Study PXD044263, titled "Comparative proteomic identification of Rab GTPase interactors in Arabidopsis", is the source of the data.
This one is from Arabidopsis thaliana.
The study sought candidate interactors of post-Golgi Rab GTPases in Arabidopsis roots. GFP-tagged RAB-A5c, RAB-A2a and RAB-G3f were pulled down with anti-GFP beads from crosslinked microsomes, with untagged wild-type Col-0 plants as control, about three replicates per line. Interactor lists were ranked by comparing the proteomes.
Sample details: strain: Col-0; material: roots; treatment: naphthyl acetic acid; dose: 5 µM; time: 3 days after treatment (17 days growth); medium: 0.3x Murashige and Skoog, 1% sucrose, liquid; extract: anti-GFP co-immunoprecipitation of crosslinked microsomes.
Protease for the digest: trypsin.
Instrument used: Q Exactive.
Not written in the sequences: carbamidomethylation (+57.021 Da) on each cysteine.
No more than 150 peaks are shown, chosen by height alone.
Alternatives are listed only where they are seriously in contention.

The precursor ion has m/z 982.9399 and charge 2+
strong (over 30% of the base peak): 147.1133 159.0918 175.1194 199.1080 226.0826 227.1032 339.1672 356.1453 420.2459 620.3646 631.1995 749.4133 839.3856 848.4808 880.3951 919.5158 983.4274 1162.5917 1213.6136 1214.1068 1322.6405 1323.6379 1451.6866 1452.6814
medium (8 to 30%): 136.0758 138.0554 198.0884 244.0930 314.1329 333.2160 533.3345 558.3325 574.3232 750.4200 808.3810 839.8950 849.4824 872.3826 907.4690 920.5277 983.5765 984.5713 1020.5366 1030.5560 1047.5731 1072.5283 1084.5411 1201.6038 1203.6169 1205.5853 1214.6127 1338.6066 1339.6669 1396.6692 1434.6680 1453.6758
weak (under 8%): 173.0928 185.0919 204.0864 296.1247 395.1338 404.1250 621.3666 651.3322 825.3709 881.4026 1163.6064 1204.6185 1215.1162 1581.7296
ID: EASPEECDQAVESLSSVK (very high)
PTMs: only the fixed ones
Calculated monoisotopic mass: 1963.8681 Da
Precursor mass error: -1.4 ppm
Intensity explained: 43%
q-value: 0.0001
Interpreted peaks: 147.1133 -> y(1)+, 333.2160 -> y(3)+, 420.2459 -> y(4)+, 533.3345 -> y(5)+, 620.3646 -> y(6)+, 749.4133 -> y(7)+, 848.4808 -> y(8)+, 919.5158 -> y(9)+, 1047.5731 -> y(10)+, 1162.5917 -> y(11)+, 1322.6405 -> y(12)+, 1451.6866 -> y(13)+, 839.3856 -> y(15)++, 1030.5560 -> y(10)-NH3+, 1434.6680 -> y(13)-NH3+, 173.0928 -> a(2)+, 356.1453 -> internal PEE, 404.1250 -> internal CDQ, 621.3666 -> y(6)+ isotope, 750.4200 -> y(7)+ isotope, 849.4824 -> y(8)+ isotope, 1323.6379 -> y(12)+ isotope, 1452.6814 -> y(13)+ isotope, 1453.6758 -> y(13)+ 2nd isotope